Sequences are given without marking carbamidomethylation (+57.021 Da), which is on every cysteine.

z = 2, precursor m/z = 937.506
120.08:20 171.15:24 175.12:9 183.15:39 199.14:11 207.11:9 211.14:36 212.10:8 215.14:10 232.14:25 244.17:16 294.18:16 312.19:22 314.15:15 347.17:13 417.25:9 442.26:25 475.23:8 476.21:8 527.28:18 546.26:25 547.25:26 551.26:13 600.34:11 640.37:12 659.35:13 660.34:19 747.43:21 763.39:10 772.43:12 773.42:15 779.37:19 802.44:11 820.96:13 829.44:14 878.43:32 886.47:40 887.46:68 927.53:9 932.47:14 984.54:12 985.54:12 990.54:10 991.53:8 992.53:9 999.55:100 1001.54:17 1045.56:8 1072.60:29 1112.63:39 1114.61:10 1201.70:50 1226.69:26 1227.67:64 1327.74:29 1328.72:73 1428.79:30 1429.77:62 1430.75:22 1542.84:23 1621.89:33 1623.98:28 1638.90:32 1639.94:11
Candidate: FSPLTTN(+0.98)LINLLAENGR
Reliability: very high
Other possibilities: none found
PTMs: deamidation on N7
Elemental formula: C83H136N22O27
Theoretical neutral mass: 1872.9945 Da
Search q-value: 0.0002
Precursor neutral mass: 1872.997 Da
Order not shown by the fragments: F1-P3, E14-N15
Explained peaks:
999.55,y9
1328.72,y12
1227.67,y11
1429.77,y13
886.47,y8
1112.63,y10
1621.89,y15-H2O
546.26,y5
232.14,y2
1542.84,y14
312.19,int(PLT)
120.08,immonium F
294.18,int(PLT-H2O)
314.15,b3-H2O
659.35,y6
772.43,y7
207.11,a2
175.12,y1
475.23,y4

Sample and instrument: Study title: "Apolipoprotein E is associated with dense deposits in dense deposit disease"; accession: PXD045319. This one is from Homo sapiens. Experimental condition: material: laser-microdissected glomeruli (FFPE kidney biopsy). Proteolysis was carried out with trypsin.